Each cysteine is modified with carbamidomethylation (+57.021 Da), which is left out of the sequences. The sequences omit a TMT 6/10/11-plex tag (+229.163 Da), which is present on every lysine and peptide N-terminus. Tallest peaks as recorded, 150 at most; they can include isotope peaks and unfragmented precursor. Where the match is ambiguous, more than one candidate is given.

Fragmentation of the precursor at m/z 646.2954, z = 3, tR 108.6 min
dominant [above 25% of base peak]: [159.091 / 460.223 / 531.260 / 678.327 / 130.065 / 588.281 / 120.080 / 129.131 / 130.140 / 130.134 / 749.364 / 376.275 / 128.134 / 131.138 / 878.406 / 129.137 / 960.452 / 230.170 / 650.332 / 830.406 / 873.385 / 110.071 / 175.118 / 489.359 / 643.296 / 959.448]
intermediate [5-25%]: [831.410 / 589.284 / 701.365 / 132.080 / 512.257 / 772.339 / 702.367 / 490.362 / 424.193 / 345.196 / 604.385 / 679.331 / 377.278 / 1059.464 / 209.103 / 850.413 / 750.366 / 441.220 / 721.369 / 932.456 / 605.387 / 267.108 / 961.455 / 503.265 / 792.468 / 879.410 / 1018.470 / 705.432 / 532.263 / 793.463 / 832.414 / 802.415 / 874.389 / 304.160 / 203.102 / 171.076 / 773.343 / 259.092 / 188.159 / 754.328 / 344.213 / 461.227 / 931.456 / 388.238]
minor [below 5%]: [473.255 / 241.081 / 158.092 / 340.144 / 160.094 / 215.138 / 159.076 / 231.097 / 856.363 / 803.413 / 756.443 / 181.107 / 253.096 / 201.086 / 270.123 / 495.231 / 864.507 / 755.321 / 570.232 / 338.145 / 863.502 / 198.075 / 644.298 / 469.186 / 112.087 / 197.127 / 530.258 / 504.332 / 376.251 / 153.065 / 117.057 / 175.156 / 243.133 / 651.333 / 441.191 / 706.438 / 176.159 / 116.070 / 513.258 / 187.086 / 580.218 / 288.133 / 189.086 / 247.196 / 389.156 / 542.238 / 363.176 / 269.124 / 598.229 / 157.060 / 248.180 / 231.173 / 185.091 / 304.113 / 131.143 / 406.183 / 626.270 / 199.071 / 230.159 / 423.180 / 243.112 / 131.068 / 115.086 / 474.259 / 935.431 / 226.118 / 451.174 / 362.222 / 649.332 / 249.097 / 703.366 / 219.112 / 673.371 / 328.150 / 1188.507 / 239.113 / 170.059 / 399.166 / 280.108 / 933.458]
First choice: DDAFAEWTEMAHER - 0.99
Explained intensity: 62%; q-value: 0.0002; Neutral mass: 1935.864 Da
Peak identities: 110.071 -> imm(H) | 112.087 -> imm(R-17) | 120.080 -> imm(F) | 128.134 -> tag reporter | 129.131 -> tag reporter | 129.137 -> tag reporter | 130.134 -> tag reporter | 130.140 -> tag reporter | 131.138 -> tag reporter | 131.143 -> tag reporter | 158.092 -> y1-17 | 159.091 -> imm(W) | 160.094 -> imm(W) isotope | 175.118 -> y1 | 181.107 -> internal AH-28 | 201.086 -> internal AE | 203.102 -> internal TE-28 | 209.103 -> internal AH | 219.112 -> internal AF | 230.170 -> tag ion | 231.097 -> internal TE | 231.173 -> tag ion isotope | 239.113 -> internal HE-28 | 249.097 -> internal HE-18 | 267.108 -> internal HE | 270.123 -> internal WT-18 | 288.133 -> internal WT | 304.160 -> y2 | 338.145 -> internal AHE | 340.144 -> internal MAH | 345.196 -> b1 | 424.193 -> y3-17 | 441.220 -> y3 | 460.223 -> b2 | 461.227 -> b2 isotope | 469.186 -> internal EMAH | 495.231 -> y4-17 | 503.265 -> a3 | 512.257 -> y4 | 513.258 -> y4 isotope | 531.260 -> b3 | 532.263 -> b3 isotope | 626.270 -> y5-17 | 643.296 -> y5 | 644.298 -> y5 isotope | 650.332 -> a4 | 651.333 -> a4 isotope | 678.327 -> b4 | 679.331 -> b4 isotope | 721.369 -> a5 | 749.364 -> b5 | 750.366 -> b5 isotope | 754.328 -> y6-18 | 772.339 -> y6 | 773.343 -> y6 isotope | 850.413 -> a6 | 856.363 -> y7-17 | 873.385 -> y7 | 874.389 -> y7 isotope | 878.406 -> b6 | 879.410 -> b6 isotope | 1059.464 -> y8 | 1188.507 -> y9
Another precursor seems to contribute: NEDLEEIASTDLK (3+), giving 376.275 -> y1 | 473.255 -> b2 | 489.359 -> y2 | 588.281 -> b3 | 604.385 -> y3 | 701.365 -> b4 | 705.432 -> y4 | 792.468 -> y5 | 830.406 -> b5 | 863.502 -> y6 | 959.448 -> b6

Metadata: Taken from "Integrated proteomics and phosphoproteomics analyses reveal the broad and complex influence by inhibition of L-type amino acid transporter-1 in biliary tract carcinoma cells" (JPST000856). The origin of the sample is Homo sapiens. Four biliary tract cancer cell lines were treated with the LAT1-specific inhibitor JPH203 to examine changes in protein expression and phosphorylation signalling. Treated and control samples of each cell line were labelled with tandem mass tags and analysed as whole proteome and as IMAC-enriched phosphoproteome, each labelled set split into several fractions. Experimental condition: strain: KKU-213; material: biliary tract cancer cells; extract: whole proteome. The digest was prepared with trypsin. Mass spectrometer used: Q Exactive.